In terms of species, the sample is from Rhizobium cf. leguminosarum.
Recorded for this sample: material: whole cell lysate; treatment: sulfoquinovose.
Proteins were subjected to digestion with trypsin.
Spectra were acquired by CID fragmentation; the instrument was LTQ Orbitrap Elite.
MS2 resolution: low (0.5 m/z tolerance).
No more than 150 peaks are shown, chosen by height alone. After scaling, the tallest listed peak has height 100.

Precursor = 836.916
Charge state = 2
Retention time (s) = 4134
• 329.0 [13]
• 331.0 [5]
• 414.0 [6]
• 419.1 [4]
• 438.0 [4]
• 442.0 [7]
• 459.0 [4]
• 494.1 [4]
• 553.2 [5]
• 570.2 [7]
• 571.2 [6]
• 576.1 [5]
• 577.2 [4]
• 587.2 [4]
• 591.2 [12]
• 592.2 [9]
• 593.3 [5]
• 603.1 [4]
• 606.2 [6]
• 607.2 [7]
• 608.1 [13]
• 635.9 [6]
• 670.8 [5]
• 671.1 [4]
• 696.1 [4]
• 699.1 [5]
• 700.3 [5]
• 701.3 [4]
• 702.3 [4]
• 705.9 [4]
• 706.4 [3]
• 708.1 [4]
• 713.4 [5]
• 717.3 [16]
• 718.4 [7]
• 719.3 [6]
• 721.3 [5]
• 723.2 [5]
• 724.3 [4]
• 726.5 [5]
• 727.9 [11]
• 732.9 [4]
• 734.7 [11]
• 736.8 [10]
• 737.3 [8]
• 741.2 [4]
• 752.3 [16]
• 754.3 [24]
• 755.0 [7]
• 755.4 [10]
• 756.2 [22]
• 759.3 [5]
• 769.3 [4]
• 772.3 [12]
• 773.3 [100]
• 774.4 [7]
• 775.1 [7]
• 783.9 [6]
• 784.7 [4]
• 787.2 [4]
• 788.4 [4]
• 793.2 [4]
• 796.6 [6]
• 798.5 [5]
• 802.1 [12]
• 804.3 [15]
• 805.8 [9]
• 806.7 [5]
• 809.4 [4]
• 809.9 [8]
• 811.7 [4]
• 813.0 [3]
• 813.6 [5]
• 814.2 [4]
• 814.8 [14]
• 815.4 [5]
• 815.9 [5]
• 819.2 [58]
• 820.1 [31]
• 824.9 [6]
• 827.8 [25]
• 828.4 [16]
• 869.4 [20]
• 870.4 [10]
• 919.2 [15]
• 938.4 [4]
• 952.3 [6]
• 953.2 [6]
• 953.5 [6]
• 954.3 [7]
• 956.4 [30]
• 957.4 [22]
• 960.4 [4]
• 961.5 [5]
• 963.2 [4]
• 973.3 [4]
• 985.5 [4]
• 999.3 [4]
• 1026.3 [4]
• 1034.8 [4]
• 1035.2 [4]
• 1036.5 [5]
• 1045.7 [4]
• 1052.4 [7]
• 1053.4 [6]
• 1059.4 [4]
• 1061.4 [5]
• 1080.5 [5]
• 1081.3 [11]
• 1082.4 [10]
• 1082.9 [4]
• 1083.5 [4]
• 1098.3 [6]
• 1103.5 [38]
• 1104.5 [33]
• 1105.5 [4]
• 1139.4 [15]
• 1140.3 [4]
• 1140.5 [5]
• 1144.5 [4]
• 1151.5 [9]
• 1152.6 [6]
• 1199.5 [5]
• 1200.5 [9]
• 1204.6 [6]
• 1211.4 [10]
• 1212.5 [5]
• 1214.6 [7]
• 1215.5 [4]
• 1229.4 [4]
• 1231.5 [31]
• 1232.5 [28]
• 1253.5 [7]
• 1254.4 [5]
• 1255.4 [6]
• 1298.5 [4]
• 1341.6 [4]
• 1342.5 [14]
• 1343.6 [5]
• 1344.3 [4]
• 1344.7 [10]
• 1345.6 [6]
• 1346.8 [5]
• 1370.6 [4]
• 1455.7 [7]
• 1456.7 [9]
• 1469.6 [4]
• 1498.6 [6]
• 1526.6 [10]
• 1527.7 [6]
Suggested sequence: AEQIQFSDPYYLAK - 0.99
PTMs: none; Calculated mass: 1671.8144 Da; Intensity explained: 31%; Bonds covered: 9 of 13; Precursor neutral mass: 1671.817 Da; Order not shown by the fragments: A1-E2, P9-Y11, L12-A13
Ion assignments:
y9	1103.5
y9 13C	1104.5
y10	1231.5
y8	956.4
y10 13C	1232.5
precursor-H2O++	827.8
y6	754.3
y8 13C	957.4
y7	869.4
b6	717.3
b8	919.2
b7	804.3
b11	1342.5
b3	329.0
y12-H2O++	727.9
y12++	736.8
y7 13C	870.4
y11	1344.7
b13	1526.6
b5	570.2
b6 13C	718.4
b13 13C	1527.7
y11 13C	1345.6
b5-NH3	553.2
b11 13C	1343.6
y8-H2O	938.4